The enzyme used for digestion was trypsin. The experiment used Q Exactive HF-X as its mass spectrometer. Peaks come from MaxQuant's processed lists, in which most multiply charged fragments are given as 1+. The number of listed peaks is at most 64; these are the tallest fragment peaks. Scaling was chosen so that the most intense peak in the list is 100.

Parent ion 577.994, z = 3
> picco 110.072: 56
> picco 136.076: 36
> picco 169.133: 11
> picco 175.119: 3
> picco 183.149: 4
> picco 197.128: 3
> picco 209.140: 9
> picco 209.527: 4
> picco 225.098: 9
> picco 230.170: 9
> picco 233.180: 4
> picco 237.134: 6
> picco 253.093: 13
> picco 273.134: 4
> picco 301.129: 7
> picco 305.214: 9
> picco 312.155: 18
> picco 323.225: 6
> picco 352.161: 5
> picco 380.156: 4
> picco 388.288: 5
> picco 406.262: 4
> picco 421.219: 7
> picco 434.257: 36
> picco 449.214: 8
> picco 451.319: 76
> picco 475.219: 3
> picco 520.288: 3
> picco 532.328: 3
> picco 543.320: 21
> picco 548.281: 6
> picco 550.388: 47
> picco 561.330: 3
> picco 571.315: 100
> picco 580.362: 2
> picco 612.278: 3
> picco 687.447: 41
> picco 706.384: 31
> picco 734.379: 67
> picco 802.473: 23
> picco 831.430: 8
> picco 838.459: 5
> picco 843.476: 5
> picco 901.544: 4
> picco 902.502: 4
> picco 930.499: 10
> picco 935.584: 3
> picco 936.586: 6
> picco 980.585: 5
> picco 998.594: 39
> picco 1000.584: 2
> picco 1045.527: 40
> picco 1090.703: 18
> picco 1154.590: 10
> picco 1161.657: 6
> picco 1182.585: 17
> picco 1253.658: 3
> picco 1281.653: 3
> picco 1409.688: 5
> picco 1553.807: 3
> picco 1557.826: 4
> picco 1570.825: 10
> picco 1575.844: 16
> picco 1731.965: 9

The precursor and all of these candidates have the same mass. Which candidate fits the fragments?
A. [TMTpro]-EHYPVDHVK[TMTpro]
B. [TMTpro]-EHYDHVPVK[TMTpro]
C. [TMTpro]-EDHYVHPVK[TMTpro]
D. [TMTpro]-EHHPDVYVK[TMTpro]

A
b and y ions that find a matching peak: 15 for A, 9 for B, 5 for C and 7 for D.

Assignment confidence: 0.99
Matched peaks:
- 110.072: imm(H)
- 136.076: imm(Y)
- 169.133: internal PV-CO
- 197.128: internal PV
- 209.140: internal HV-CO
- 225.098: internal DH-CO
- 237.134: internal HV
- 253.093: internal DH
- 273.134: internal HY-CO
- 301.129: internal HY
- 305.214: tag ion
- 312.155: internal PVD
- 352.161: internal VDH
- 406.262: a1
- 434.257: b1
- 449.214: internal PVDH
- 451.319: y1
- 475.219: internal YPVD
- 543.320: a2
- 548.281: internal PVDHV
- 550.388: y2
- 571.315: b2
- 687.447: y3
- 706.384: a3
- 734.379: b3
- 802.473: y4
- 831.430: b4
- 901.544: y5
- 902.502: a5
- 930.499: b5
- 980.585: y6-H2O
- 998.594: y6
- 1045.527: b6
- 1154.590: a7
- 1161.657: y7
- 1182.585: b7
- 1253.658: a8
- 1281.653: b8
- 1731.965: parent